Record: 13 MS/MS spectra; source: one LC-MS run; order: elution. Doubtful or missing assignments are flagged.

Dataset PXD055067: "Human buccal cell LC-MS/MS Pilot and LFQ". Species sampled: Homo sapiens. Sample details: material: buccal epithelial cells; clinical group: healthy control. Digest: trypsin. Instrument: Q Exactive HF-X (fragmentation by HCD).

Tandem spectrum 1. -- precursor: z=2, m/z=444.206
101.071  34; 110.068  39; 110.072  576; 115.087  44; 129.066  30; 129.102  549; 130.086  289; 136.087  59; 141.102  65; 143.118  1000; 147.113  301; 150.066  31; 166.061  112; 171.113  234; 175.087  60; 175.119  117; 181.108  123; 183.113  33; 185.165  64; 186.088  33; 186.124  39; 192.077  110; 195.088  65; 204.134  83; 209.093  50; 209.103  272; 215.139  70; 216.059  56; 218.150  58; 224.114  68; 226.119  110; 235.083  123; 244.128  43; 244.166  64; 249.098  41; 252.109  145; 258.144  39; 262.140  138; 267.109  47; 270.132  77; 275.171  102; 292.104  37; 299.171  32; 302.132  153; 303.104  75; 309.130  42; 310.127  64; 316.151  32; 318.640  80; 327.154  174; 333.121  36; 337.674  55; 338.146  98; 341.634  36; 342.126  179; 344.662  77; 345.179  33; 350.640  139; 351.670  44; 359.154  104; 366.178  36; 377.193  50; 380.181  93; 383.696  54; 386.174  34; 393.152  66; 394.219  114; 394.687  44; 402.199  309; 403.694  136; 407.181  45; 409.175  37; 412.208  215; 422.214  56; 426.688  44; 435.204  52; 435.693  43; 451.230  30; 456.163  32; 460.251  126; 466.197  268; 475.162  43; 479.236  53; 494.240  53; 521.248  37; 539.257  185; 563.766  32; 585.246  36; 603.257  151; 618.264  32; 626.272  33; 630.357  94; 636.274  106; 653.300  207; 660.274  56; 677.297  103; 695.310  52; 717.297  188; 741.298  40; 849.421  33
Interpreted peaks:
- 110.072: immonium H
- 129.102: y1-18
- 130.086: y1-17
- 143.118: a2
- 147.113: y1
- 171.113: b2
- 244.128: y2-18
- 262.140: y2
- 270.132: y5-64^2+
- 302.132: y5^2+
- 309.130: int NHG
- 327.154: y6-64^2+
- 342.126: int HGM(ox)
- 345.179: y3-64
- 350.640: y6-17^2+
- 359.154: y6^2+
- 394.219: a4
- 402.199: y4-64
- 407.181: y7-17^2+
- 409.175: y3
- 412.208: precursor-64^2+
- 422.214: b4
- 435.204: precursor-18^2+
- 435.693: precursor-17^2+
- 456.163: int NHGM(ox)
- 466.197: y4
- 479.236: b5
- 539.257: y5-64
- 585.246: y5-18
- 603.257: y5
- 626.272: b6
- 653.300: y6-64
- 677.297: b7-64
- 717.297: y6
- 741.298: b7
Matches:
1. GLNHGM(ox)DK - very high, 99%
Modified residues: oxidation on M6

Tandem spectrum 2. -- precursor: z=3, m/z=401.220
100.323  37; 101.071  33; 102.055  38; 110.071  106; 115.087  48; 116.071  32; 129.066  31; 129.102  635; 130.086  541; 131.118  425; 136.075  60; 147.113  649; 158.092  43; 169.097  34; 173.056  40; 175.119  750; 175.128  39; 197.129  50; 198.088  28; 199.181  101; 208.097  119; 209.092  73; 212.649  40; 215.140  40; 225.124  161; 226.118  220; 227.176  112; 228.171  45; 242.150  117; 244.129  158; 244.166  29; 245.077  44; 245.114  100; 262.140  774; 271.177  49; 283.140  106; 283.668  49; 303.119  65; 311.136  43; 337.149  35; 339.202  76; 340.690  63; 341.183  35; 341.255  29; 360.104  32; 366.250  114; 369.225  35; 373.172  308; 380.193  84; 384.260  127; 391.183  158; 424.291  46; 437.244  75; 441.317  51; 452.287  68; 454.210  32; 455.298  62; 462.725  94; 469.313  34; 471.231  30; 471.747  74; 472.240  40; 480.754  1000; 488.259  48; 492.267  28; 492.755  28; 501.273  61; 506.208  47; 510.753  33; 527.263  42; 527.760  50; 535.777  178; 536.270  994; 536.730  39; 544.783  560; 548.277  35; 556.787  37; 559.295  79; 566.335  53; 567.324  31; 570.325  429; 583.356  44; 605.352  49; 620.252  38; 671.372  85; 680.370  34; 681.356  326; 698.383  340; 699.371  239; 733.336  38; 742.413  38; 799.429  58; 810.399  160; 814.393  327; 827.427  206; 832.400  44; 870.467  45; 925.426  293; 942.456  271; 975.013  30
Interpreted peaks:
- 101.071: immonium Q
- 102.055: immonium E
- 129.102: y1-18
- 130.086: y1-17
- 147.113: y1
- 225.124: b2-17
- 228.171: int GK(me3)
- 242.150: b2
- 244.129: y2-18
- 245.077: int DE
- 245.114: y2-17
- 262.140: y2
- 271.177: a3
- 341.255: int GK(me3)I
- 360.104: int DED
- 373.172: y3-18
- 391.183: y3
- 441.317: a4
- 452.287: b4-17
- 455.298: int GK(me3)IN
- 469.313: b4
- 471.747: y8-18^2+
- 472.240: y8-17^2+
- 480.754: y8^2+
- 506.208: y4
- 535.777: y9-18^2+
- 536.270: y9-17^2+
- 544.783: y9^2+
- 620.252: y5
- 733.336: y6
Matches:
1. LQGK(me3)INDEDK - high, 90%
Modified residues: trimethylation on K4

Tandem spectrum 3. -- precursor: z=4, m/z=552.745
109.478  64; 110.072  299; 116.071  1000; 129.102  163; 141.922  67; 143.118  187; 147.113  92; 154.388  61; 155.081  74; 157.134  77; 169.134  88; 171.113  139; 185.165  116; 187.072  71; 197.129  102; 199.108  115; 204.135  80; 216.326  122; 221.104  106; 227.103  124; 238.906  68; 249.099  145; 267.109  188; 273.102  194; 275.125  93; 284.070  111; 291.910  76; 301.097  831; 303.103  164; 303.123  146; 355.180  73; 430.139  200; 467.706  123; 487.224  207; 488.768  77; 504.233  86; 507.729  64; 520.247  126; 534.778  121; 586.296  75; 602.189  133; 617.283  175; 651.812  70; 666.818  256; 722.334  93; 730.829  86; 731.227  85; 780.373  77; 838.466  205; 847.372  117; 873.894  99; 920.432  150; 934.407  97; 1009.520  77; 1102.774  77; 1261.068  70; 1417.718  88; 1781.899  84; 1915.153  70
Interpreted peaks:
- 110.072: immonium H
- 116.071: y1
- 199.108: y2-18
- 273.102: a2
- 301.097: b2
- 430.139: b3
- 602.189: b5
- 731.227: b6
Matches:
1. M(diox)HEGDEGPGHHHKPGLGEGTP - very low, 35%
2. other - moderate, 65%

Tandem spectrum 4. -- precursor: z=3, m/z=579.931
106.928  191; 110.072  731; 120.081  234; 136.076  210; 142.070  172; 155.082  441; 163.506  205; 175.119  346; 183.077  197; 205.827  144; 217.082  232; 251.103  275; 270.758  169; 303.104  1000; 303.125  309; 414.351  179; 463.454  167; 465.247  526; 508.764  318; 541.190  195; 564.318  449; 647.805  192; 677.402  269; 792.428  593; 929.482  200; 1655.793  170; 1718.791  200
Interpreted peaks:
- 110.072: immonium H
- 136.076: immonium Y
- 175.119: y1
- 183.077: b2-17
- 251.103: int YS
- 465.247: y7^2+
- 508.764: y8^2+
- 541.190: b5-18
- 564.318: y4
- 647.805: y10^2+
- 677.402: y5
- 792.428: y6
- 929.482: y7
Matches:
1. QADEDYSHDLM(diox)LLR - high, 85%
2. other - very low, 15%
Modified residues: dioxidation on M11

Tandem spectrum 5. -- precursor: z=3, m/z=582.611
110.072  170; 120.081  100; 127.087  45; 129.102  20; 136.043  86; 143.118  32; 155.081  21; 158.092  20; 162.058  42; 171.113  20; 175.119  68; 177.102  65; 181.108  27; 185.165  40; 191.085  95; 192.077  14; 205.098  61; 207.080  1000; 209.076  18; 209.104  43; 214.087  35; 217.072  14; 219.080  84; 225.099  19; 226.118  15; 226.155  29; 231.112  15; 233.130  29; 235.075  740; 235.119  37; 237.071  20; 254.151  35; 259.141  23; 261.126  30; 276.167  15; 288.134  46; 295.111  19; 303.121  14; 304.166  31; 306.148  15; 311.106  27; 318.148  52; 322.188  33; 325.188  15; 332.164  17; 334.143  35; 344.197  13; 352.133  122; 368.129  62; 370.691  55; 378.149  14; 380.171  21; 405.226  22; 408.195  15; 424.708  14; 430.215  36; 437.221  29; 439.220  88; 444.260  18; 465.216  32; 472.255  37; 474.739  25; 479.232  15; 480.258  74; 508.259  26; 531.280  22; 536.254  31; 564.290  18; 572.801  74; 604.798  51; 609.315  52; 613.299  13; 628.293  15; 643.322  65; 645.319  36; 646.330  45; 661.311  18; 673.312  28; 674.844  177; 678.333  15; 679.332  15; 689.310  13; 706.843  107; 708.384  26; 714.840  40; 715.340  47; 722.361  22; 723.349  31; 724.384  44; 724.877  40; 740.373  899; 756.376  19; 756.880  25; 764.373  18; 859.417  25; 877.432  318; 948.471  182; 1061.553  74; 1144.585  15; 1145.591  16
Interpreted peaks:
- 110.072: immonium H
- 120.081: immonium F
- 136.043: a1
- 143.118: int AV-28
- 158.092: y1-17
- 171.113: int AV
- 175.119: y1
- 177.102: int GF-28
- 181.108: int AH-28
- 205.098: int GF
- 207.080: a2
- 209.104: int AH
- 233.130: int M(ox)L-28
- 235.075: b2
- 235.119: int HP
- 259.141: y2-17
- 261.126: int M(ox)L
- 276.167: y2
- 295.111: int FM(ox)
- 304.166: int VGF
- 306.148: a3
- 318.148: int PYG
- 322.188: int LAH
- 332.164: int M(ox)LA
- 334.143: b3
- 352.133: int GFM(ox)
- 370.691: y6^2+
- 405.226: y3-18
- 408.195: int FM(ox)L
- 430.215: y7-18^2+
- 439.220: y7^2+
- 465.216: int GFM(ox)L
- 474.739: y8^2+
- 479.232: int FM(ox)LA
- 480.258: y4
- 531.280: y9^2+
- 572.801: y10-64^2+
- 604.798: y10^2+
- 643.322: y5
- 646.330: y11-64^2+
- 674.844: y12-64^2+
- 678.333: y11^2+
- 706.843: y12^2+
- 722.361: y6-18
- 723.349: y6-17
- 740.373: y6
- 756.376: y13^2+
- 756.880: y13^2+ iso1
- 859.417: y7-18
- 877.432: y7
- 948.471: y8
- 1061.553: y9
- 1144.585: y10-64
- 1145.591: y10-64 iso1
Matches:
1. M(diox)AVGFM(ox)LAHPYGFTR - high, 85%
2. other - very low, 15%
Modified residues: dioxidation on M1 and oxidation on M6

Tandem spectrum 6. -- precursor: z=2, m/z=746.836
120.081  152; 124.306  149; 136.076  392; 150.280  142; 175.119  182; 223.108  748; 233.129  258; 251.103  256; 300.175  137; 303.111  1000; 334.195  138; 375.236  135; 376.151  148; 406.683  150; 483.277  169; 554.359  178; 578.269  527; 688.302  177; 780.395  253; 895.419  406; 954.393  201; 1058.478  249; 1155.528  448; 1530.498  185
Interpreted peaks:
- 136.076: immonium Y
- 175.119: y1
- 223.108: a2
- 251.103: b2
- 375.236: y3
- 376.151: int PYD
- 578.269: y9^2+
- 780.395: y6
- 895.419: y7
- 1058.478: y8
- 1155.528: y9
Matches:
1. SYSPYDM(diox)LESIR - high, 85%
2. other - very low, 15%
Modified residues: dioxidation on M7

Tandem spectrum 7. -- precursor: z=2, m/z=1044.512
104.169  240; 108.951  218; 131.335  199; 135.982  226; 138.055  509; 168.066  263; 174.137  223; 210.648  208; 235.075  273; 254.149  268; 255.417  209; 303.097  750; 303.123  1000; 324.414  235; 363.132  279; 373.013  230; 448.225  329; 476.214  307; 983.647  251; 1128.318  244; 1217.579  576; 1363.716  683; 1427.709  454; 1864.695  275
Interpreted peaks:
- 235.075: b2
- 363.132: b4
- 448.225: a5
- 476.214: b5
- 1217.579: y10
- 1363.716: y12-64
- 1427.709: y12
Matches:
1. AM(diox)AGLGQPLPQEELDAM(ox)IR - low, 40%
2. other - low, 60%

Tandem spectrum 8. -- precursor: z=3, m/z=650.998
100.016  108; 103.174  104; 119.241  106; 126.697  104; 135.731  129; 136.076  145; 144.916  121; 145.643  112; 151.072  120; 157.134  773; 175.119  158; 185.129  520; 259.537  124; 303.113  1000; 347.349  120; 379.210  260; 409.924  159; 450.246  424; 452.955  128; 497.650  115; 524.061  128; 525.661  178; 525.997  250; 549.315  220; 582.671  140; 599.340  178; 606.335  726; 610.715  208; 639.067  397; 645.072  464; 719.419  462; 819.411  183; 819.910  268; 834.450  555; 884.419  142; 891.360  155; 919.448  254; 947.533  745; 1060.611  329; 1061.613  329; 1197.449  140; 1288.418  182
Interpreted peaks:
- 136.076: immonium Y
- 157.134: a2
- 175.119: y1
- 185.129: b2
- 379.210: y3
- 450.246: y4
- 549.315: y5
- 599.340: y11^2+
- 606.335: y6
- 719.419: y7
- 819.411: y14^2+
- 819.910: y14^2+ iso1
- 834.450: y8
- 891.360: b7
- 919.448: y16^2+
- 947.533: y9
- 1060.611: y10
- 1061.613: y10 iso1
Matches:
1. IAEYM(diox)NHLIDIGVAGFR - high, 85%
2. other - very low, 15%
Modified residues: dioxidation on M5

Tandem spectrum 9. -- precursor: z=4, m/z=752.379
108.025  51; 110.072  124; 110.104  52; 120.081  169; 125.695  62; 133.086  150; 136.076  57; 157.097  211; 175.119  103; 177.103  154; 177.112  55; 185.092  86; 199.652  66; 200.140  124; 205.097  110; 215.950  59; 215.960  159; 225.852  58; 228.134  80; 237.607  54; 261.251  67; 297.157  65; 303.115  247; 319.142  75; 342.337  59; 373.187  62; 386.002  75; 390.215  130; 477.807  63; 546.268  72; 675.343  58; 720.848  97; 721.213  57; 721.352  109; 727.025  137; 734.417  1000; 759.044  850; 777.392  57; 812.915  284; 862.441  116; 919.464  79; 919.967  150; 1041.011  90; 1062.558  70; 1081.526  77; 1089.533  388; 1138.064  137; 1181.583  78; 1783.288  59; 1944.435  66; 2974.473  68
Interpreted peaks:
- 110.072: immonium H
- 120.081: immonium F
- 157.097: int GV
- 175.119: y1
- 177.103: a2
- 185.092: int SP
- 200.140: int VQ-28
- 205.097: b2
- 228.134: int VQ
- 319.142: b4
- 546.268: b6
- 720.848: y10^2+
- 721.352: y10^2+ iso1
- 759.044: y18^3+
- 777.392: y11^2+
- 812.915: y12^2+
- 862.441: y13^2+
- 919.464: y14^2+
- 919.967: y14^2+ iso1
- 1041.011: y16^2+
- 1089.533: y17^2+
- 1138.064: y18^2+
- 1181.583: y19^2+
Matches:
1. GFGGVQVSPPNENVAIHNPFRPW(ox)WER - very low, 30%
2. GFGGVQVSPPNENVAIHNPFRPWW(ox)ER - very low, 30%
3. GFGGVQVSPPNENVAIH(ox)NPFRPWWER - very low, 10%
4. other - very low, 30%

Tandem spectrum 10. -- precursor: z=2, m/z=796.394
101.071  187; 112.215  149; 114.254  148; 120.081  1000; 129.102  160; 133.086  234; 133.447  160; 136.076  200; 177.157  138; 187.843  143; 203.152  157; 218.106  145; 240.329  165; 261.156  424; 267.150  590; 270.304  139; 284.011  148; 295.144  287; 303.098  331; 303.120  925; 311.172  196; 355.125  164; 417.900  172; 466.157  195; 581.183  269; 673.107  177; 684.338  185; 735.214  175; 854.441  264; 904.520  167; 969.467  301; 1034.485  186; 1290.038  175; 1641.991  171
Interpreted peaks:
- 101.071: immonium Q
- 120.081: immonium F
- 129.102: y1-18
- 261.156: y2
- 267.150: a2
- 295.144: b2
- 684.338: y5
- 854.441: y7
- 969.467: y8
Matches:
1. FFQSLDGIM(diox)FINK - low, 40%
2. other - low, 60%

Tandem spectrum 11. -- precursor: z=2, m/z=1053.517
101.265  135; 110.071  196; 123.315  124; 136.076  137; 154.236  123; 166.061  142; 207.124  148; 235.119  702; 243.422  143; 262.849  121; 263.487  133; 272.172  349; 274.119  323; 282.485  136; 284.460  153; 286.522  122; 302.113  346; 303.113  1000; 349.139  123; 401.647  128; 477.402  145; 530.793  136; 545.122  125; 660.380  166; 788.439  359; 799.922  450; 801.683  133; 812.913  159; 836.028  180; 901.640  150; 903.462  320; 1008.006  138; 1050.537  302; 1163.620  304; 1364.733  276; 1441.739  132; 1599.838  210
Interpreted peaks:
- 110.071: immonium H
- 136.076: immonium Y
- 272.172: y2
- 274.119: a2
- 302.113: b2
- 660.380: y6
- 788.439: y7
- 903.462: y8
- 1050.537: y9
- 1163.620: y10
Matches:
1. DWYPHSRLFDQAFGLPR isolated at M+1 - high, 90%
Modified residues: none

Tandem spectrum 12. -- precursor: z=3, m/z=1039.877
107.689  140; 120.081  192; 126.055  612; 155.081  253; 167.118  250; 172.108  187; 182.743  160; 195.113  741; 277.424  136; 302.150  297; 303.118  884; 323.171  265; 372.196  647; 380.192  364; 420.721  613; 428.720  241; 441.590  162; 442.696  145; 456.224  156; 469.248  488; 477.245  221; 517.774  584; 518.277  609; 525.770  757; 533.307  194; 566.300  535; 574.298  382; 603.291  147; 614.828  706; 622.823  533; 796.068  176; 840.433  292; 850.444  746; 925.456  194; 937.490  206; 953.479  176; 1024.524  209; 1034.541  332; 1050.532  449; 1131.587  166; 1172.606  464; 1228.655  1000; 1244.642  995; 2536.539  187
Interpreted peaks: no ion series assigned
Matches: unidentified

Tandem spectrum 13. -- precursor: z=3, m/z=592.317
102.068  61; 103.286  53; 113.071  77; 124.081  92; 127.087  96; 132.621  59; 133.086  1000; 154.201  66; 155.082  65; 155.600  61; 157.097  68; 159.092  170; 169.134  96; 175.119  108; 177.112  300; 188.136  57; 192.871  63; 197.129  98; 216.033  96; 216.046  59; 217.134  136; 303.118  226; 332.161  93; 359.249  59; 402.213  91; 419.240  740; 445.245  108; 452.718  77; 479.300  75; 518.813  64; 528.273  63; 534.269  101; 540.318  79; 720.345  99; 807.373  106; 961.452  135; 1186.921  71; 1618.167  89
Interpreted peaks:
- 159.092: immonium W
- 169.134: a2
- 175.119: y1
- 197.129: b2
- 332.161: int PFS
- 402.213: y3-17
- 419.240: y3
- 445.245: int PFSL
- 452.718: y7^2+
- 534.269: y4
- 720.345: y5
- 807.373: y6
- 961.452: y8
Matches:
1. VPFSLLRGPSWDPFR isolated at M+1 - high, 90%
Modified residues: none